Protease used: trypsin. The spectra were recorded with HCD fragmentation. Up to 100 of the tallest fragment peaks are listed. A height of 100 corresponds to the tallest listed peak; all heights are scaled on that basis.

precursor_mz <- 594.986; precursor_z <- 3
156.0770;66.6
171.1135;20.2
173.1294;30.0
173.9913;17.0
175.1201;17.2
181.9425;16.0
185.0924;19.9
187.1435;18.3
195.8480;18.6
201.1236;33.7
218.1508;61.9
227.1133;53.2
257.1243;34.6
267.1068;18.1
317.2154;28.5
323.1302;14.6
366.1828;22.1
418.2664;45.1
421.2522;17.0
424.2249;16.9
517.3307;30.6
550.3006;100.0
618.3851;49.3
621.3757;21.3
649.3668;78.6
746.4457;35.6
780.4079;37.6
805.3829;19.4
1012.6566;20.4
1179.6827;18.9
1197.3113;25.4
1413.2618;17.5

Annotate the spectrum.
171.1135 b(2); 201.1236 y(2)-NH3; 218.1508 y(2); 257.1243 int. QQ; 267.1068 int. HE; 317.2154 y(3); 418.2664 y(4); 421.2522 b(4); 517.3307 y(5); 550.3006 b(5); 618.3851 y(6); 621.3757 a(6); 649.3668 b(6); 746.4457 y(7); 780.4079 b(7)

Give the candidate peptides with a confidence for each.
VAIHEVMEQQTVTVAK
Match probability: 99%
Runners-up: nothing close

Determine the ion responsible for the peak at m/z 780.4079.
m/z 780.4079 is labelled b(7), which refers to the first 7 residues (VAIHEVM), charge 1+.

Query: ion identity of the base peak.
Assignment for m/z 550.3006: b(5), i.e. the first 5 residues (VAIHE), charge 1+.